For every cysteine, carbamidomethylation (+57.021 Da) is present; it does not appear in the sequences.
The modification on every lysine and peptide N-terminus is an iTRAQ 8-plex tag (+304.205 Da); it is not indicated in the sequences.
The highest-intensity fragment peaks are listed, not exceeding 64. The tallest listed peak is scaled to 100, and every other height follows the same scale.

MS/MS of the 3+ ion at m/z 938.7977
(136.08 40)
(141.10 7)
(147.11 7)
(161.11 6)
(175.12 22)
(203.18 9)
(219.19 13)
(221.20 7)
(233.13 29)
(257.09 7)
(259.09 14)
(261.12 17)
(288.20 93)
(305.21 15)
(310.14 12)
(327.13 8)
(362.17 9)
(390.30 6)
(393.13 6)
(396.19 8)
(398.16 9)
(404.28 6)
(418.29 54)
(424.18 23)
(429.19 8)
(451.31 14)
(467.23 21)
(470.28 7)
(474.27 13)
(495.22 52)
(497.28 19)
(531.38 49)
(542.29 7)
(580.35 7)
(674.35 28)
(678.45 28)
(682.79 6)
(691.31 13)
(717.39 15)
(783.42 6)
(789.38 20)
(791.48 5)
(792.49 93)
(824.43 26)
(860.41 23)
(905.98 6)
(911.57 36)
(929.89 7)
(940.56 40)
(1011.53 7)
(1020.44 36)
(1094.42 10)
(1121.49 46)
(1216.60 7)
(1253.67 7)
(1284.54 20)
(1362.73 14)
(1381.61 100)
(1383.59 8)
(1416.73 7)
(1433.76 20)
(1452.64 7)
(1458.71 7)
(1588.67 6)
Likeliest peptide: LLFNFPPDNAPYTCADAEADIR [almost certain]
PTMs: only the fixed ones | Error: +2.7 ppm | Bond coverage: 15 of 21 | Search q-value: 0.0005 | Protein match: Peptidase C-terminal archaeal/bacterial domain-containing protein (PTTT1_LOCUS22653, A0A8J9T5K1) | Residues: 144-165 | Observed mass: 2813.371 Da
Identified fragments:
(136.08 40) = Y immonium
(141.10 7) = unknown
(147.11 7) = unknown
(161.11 6) = unknown
(175.12 22) = y1
(203.18 9) = unknown
(219.19 13) = unknown
(221.20 7) = unknown
(233.13 29) = internal-PY-CO
(257.09 7) = unknown
(259.09 14) = unknown
(261.12 17) = internal-PY
(288.20 93) = y2
(305.21 15) = cleaved tag
(310.14 12) = internal-PPD
(327.13 8) = internal-PDN
(362.17 9) = internal-PYT
(390.30 6) = a1
(393.13 6) = unknown
(396.19 8) = unknown
(398.16 9) = internal-PDNA
(404.28 6) = unknown
(418.29 54) = b1
(424.18 23) = internal-PPDN
(429.19 8) = internal-EADI
(451.31 14) = unknown
(467.23 21) = unknown
(470.28 7) = unknown
(474.27 13) = y4
(495.22 52) = internal-PPDNA
(497.28 19) = unknown
(531.38 49) = b2
(542.29 7) = unknown
(580.35 7) = unknown
(674.35 28) = y6
(678.45 28) = b3
(682.79 6) = y12-NH3++
(691.31 13) = y12++
(717.39 15) = unknown
(783.42 6) = unknown
(789.38 20) = y7
(791.48 5) = unknown
(792.49 93) = b4
(824.43 26) = unknown
(860.41 23) = y8
(905.98 6) = unknown
(911.57 36) = unknown
(929.89 7) = y17-NH3++
(940.56 40) = unknown
(1011.53 7) = unknown
(1020.44 36) = y9
(1094.42 10) = unknown
(1121.49 46) = y10
(1216.60 7) = unknown
(1253.67 7) = unknown
(1284.54 20) = y11
(1362.73 14) = b9
(1381.61 100) = y12
(1383.59 8) = unknown
(1416.73 7) = b10-NH3
(1433.76 20) = b10
(1452.64 7) = y13
(1458.71 7) = unknown
(1588.67 6) = unknown

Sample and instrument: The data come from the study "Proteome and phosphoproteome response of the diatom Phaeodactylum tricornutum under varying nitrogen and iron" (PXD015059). The sample is from Phaeodactylum tricornutum. Proteins were cut into peptides with trypsin. Spectra were acquired on LTQ Orbitrap Velos.